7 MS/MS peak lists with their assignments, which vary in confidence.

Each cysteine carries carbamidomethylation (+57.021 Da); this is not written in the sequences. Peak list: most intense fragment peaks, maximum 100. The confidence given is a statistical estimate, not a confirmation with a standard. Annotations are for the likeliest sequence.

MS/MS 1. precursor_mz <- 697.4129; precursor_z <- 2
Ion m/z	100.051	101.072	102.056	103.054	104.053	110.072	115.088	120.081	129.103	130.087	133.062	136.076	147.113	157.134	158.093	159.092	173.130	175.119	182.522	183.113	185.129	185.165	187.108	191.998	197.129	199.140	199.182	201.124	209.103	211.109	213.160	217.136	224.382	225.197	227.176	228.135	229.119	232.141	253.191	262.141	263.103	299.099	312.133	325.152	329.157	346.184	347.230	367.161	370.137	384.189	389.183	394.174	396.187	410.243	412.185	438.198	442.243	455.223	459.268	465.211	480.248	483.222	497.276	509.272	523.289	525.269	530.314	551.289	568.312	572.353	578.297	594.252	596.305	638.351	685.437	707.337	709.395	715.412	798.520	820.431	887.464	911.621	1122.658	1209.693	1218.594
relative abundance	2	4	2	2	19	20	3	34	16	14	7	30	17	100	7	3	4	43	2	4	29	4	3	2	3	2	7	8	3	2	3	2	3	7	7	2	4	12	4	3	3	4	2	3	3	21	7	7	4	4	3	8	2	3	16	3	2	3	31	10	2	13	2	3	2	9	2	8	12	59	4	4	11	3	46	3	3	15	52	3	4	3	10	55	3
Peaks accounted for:
* 175.119 = y1 +R
* 232.141 = y2 +G
* 346.184 = y3 +N
* 459.268 = y4 +L
* 572.353 = y5 +L
* 685.437 = y6 +I
* 798.520 = y7 +L
* 1122.658 = y11
* 1209.693 = y12 +S
* 185.129 = b2 +AL
* 483.222 = b6
* 596.305 = b7 +L
* 709.395 = b8 +L
* 158.093 = y1-NH3
* 329.157 = y3-NH3
* 442.243 = y4-NH3
* 465.211 = b6-H2O
* 578.297 = b7-H2O
* 157.134 = a2
* 455.223 = a6
* 568.312 = a7
* 173.130 = int(LS-CO)
* 183.113 = int(LS-H2O)
* 199.182 = int(LL-CO)
* 201.124 = int(LS)
* 227.176 = int(LL)
* 228.135 = int(LN)
* 299.099 = int(SD[-18.0106]GG)
* 325.152 = int(D[-18.0106]GGL)
Best match: ALSD[-18.0106]GGLLILLNGR (85%)
Theoretical neutral mass: 1392.8089 Da | Share of listed intensity explained: 62% | Bond coverage: 10 of 13 | Observed mass: 1392.811 Da

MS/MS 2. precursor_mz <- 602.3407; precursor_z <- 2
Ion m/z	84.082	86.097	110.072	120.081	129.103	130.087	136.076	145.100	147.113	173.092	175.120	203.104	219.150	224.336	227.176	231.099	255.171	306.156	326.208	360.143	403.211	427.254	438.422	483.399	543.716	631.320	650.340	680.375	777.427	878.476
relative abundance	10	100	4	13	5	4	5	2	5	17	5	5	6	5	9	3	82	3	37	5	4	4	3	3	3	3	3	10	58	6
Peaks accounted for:
* 147.113 = y1 +K
* 680.375 = y6
* 777.427 = y7 +P
* 878.476 = y8 +T
* 255.171 = b2 +[+27.9949]-IL
* 326.208 = b3 +A
* 427.254 = b4 +T
* 129.103 = y1-H2O
* 130.087 = y1-NH3
* 227.176 = a2
* 173.092 = int(AT)
* 306.156 = int(PAH)
* 403.211 = int(PPAH)
* 631.320 = int(PPAHID)
* 84.082 = imm. K-NH3
* 86.097 = imm. L/I
* 110.072 = imm. H
Best match: [+27.9949]-ILATPPAHIDK (90%)
Theoretical neutral mass: 1202.6659 Da | Share of listed intensity explained: 86% | Bond coverage: 5 of 10 | Observed mass: 1202.667 Da

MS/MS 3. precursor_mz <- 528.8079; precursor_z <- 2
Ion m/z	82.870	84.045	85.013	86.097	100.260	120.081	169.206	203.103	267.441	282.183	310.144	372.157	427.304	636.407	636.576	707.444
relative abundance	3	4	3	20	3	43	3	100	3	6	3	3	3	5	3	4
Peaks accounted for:
* 203.103 = y2 +PS
* 282.183 = b3 +IPA
* 636.407 = b6 +LLQ
* 707.444 = b7 +A
* 84.045 = imm. Q-NH3
* 86.097 = imm. L/I
* 120.081 = imm. F
Best match: IPALLQAFPS (75%)
Observed mass: 1055.601 Da

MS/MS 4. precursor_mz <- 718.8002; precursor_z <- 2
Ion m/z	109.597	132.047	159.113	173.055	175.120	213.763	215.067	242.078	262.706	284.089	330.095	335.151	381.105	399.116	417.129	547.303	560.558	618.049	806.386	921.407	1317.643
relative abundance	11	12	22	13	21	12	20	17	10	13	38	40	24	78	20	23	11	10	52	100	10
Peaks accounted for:
* 175.120 = y1 +R
* 335.151 = y2 +C
* 547.303 = y4 +LV
* 806.386 = y7 +GSD
* 921.407 = y8 +D
* 215.067 = b2 +[+27.9949]-EG
* 330.095 = b3 +D
* 417.129 = b4 +S
* 399.116 = b4-H2O
* 173.055 = int(GD)
Best match: [+27.9949]-EGDSVDGSDLVCR (90%)
Theoretical neutral mass: 1435.5885 Da | Share of listed intensity explained: 73% | Bond coverage: 8 of 12 | Observed mass: 1435.586 Da

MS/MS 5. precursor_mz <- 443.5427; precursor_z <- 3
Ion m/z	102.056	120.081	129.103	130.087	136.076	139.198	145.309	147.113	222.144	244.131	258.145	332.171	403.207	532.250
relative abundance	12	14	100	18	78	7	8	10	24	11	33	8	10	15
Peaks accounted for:
* 147.113 = y1 +K
* 332.171 = b2 +[+27.9949]-FR
* 403.207 = b3 +A
* 532.250 = b4 +E
* 129.103 = y1-H2O
* 130.087 = y1-NH3
* 258.145 = y2-H2O
* 244.131 = int(DK)
* 102.056 = imm. E
* 120.081 = imm. F
* 136.076 = imm. Y
Best match: [+27.9949]-FRAEYDKDEK (40%)
Observed mass: 1327.606 Da

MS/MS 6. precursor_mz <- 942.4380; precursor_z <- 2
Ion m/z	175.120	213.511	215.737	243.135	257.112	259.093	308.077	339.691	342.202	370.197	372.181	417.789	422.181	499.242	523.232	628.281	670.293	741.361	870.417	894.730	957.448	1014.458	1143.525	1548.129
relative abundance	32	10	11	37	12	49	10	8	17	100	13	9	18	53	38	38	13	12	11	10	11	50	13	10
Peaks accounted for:
* 175.120 = y1 +R
* 422.181 = y3 +SC
* 523.232 = y4 +T
* 670.293 = y5 +F
* 957.448 = y8 +SSL
* 1143.525 = y10 +EG
* 257.112 = b2 +[+27.9949]-DL
* 370.197 = b3 +L
* 499.242 = b4 +E
* 628.281 = b5 +E
* 741.361 = b6 +I
* 870.417 = b7 +E
* 1014.458 = b9 +GS
* 342.202 = a3
* 243.135 = int(LE)
* 259.093 = int(EE)
Best match: [+27.9949]-DLLEEIEGSSLFTSCR (90%)
Theoretical neutral mass: 1882.8619 Da | Share of listed intensity explained: 86% | Bond coverage: 12 of 15 | Observed mass: 1882.861 Da

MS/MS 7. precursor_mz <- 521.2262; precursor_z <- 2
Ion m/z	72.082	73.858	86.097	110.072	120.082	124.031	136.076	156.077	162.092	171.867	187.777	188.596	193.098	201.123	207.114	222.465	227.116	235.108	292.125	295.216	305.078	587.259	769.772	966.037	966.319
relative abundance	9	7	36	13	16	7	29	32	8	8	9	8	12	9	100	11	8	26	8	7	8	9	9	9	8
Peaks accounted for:
* 156.077 = y1 +H
* 227.116 = y2 +A
* 587.259 = y5 +VTC
* 235.108 = b2 +SF
* 292.125 = b3 +G
* 207.114 = a2
* 201.123 = int(VT)
* 72.082 = imm. V
* 110.072 = imm. H
* 120.082 = imm. F
* 136.076 = imm. Y
Best match: SFGYVTCAH (99%)
Theoretical neutral mass: 1040.4386 Da | Share of listed intensity explained: 64% | Bond coverage: 5 of 8 | Observed mass: 1040.438 Da

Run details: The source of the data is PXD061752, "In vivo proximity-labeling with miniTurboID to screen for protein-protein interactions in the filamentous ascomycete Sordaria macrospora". In terms of species, the sample is from Sordaria macrospora. Peptides were generated by digestion with trypsin. Spectrometer: Q Exactive HF. Note that fragments of known charge are reported as if singly charged.